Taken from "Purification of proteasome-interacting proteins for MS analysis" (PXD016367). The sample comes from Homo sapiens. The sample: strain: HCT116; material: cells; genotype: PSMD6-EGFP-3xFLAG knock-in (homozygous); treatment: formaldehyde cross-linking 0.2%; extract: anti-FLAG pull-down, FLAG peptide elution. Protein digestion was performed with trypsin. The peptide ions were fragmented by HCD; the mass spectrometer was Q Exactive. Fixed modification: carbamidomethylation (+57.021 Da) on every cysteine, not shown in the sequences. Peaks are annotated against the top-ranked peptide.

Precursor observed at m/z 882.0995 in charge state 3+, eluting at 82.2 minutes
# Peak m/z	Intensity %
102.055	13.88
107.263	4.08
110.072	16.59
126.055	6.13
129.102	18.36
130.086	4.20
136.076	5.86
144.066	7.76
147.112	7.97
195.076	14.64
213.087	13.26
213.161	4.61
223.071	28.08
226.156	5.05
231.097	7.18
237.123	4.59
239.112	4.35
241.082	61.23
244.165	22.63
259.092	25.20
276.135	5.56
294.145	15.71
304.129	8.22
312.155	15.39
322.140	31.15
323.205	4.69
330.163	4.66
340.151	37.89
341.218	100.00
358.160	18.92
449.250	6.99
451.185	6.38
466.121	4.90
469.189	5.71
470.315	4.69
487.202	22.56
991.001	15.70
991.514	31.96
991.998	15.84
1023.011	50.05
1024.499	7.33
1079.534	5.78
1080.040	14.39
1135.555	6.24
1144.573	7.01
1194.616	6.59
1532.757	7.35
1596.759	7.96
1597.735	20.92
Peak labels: 147.112 -> y1, 244.165 -> y2, 341.218 -> y3, 1596.759 -> y13, 1023.011 -> y17^2, 259.092 -> b2, 358.160 -> b3, 487.202 -> b4, 129.102 -> y1-H2O, 130.086 -> y1-NH3, 226.156 -> y2-H2O, 323.205 -> y3-H2O, 449.250 -> y8-H2O^2, 1532.757 -> y13-CH4SO, 991.001 -> y17-CH4SO^2, 1135.555 -> y19-NH3^2, 241.082 -> b2-H2O, 340.151 -> b3-H2O, 469.189 -> b4-H2O, 144.066 -> a1, 231.097 -> a2, 330.163 -> a3, 239.112 -> internal TH, 102.055 -> Imm-E, 110.072 -> Imm-H, 136.076 -> Imm-Y
Putative peptide: [Acetyl]-ESVELPLTHPEYYEEM[Oxidation]GIKPPK - 40%; none of these - 60%
Measured neutral mass: 2643.277 Da